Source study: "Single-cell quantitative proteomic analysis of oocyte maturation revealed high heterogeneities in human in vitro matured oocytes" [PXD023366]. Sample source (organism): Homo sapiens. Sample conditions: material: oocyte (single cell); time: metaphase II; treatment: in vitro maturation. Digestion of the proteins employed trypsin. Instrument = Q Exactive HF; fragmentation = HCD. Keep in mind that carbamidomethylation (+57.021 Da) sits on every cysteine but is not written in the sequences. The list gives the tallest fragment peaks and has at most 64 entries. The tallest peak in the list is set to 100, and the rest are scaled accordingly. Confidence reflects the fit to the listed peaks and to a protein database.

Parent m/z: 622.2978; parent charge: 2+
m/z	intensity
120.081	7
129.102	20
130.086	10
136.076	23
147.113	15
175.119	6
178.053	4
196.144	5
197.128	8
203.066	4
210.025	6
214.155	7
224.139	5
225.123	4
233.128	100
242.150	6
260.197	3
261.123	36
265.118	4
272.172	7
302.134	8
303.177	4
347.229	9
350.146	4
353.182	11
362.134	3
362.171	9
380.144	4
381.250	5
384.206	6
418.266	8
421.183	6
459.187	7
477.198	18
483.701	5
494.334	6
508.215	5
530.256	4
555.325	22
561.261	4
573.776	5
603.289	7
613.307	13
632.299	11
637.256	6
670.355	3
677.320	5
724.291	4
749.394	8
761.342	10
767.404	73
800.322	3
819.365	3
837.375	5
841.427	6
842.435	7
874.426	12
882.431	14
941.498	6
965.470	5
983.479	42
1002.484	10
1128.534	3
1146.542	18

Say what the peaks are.
y1+ +K = 147.113; y2+ +L = 260.197; y3+ +S = 347.229; y4+ +A = 418.266; y5+ +H = 555.325; y6+ +D = 670.355; y7+ +P = 767.404; y7++ = 384.206; y8+ +D = 882.431; y9+ +T = 983.479; y10+ +Y = 1146.542; y10++ = 573.776; b2+ +PY = 261.123; b3+ +T = 362.171; b4+ +D = 477.198; y1-H2O+ = 129.102; y1-NH3+ = 130.086; y7-H2O+ = 749.394; y9-H2O+ = 965.470; y10-H2O+ = 1128.534; b4-H2O+ = 459.187; b9-H2O++ = 483.701; a2+ = 233.128; int. YT = 265.118; int. PDH = 350.146; int. YTD-H2O = 362.134; int. YTD = 380.144; int. PDHA = 421.183; int. PDHAS = 508.215; Imm-Y = 136.076

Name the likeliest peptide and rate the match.
PYTDPDHASLK
Est. probability: 0.90

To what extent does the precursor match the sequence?
The deviation from the calculated m/z of 622.3013 is -5.6 ppm.

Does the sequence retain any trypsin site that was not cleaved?
No missed cleavages.

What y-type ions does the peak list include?
y1, y2, y3, y4, y5, y6, y7, y8, y9 and y10.